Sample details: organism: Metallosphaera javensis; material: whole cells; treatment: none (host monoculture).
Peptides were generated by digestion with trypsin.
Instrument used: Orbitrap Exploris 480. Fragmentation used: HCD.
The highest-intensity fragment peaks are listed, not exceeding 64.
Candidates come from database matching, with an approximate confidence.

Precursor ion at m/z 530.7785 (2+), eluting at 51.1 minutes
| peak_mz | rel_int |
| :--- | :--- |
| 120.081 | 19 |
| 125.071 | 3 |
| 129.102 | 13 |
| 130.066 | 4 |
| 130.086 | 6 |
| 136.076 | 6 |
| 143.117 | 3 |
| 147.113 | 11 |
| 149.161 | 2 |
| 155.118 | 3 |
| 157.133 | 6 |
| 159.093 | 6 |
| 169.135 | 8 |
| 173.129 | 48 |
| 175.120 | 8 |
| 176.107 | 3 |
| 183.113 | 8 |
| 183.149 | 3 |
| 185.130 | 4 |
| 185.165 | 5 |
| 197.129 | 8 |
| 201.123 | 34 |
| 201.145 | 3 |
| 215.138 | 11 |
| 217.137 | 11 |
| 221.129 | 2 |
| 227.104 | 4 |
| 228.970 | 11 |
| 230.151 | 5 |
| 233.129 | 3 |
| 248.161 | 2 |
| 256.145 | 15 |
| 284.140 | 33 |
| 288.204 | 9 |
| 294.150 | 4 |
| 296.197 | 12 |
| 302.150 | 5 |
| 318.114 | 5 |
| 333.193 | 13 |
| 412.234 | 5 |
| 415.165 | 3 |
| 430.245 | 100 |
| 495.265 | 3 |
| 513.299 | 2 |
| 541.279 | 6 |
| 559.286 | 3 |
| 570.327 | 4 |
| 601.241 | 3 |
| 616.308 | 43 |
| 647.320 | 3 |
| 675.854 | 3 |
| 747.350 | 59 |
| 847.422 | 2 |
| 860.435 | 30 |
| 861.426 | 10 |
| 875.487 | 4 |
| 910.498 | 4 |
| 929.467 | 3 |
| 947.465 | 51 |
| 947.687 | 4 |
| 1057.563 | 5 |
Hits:
  ISIMGEPWK | 99%
Modifications: none
Calculated monoisotopic mass: 1059.5423 Da
Neutral mass: 1059.542 Da
Fragment assignments:
129.102 → y1-18
130.086 → y1-17
147.113 → y1
159.093 → imm W
173.129 → a2
183.113 → b2-18
201.123 → b2
227.104 → internal EP
256.145 → internal PW-28
284.140 → internal PW
296.197 → b3-18
318.114 → internal MGE
333.193 → y2
412.234 → y3-18
415.165 → internal MGEP
430.245 → y3
541.279 → y4-18
559.286 → y4
616.308 → y5
747.350 → y6
860.435 → y7
947.465 → y8